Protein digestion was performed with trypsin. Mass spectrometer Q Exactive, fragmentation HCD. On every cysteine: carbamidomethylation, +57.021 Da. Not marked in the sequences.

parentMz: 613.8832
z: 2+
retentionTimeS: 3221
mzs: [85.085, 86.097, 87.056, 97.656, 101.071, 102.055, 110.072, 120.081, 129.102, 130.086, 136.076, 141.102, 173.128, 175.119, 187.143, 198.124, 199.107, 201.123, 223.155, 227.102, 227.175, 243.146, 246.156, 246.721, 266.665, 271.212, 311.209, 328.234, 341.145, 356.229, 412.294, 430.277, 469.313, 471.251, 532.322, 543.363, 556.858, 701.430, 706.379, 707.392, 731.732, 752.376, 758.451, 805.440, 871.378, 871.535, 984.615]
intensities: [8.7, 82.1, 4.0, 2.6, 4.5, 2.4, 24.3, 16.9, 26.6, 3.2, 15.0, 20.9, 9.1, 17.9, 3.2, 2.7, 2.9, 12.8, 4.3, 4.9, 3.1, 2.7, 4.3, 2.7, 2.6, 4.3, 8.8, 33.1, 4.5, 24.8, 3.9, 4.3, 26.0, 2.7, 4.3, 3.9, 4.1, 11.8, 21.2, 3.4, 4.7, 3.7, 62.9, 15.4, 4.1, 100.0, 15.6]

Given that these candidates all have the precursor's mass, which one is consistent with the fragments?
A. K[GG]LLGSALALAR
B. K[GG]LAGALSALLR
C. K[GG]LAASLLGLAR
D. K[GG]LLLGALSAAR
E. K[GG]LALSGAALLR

Answer: A
The b and y ion matches total 10 for A, 4 for B, 5 for C, 7 for D and 5 for E.

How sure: 99%
Fragment annotation: 871.535 y9, 86.097 imm L/I, 758.451 y8, 328.234 a2, 469.313 b3, 356.229 b2, 175.119 y1, 984.615 y10, 701.430 y7, 246.156 y2, 430.277 y4, 543.363 y5, 227.175 int LL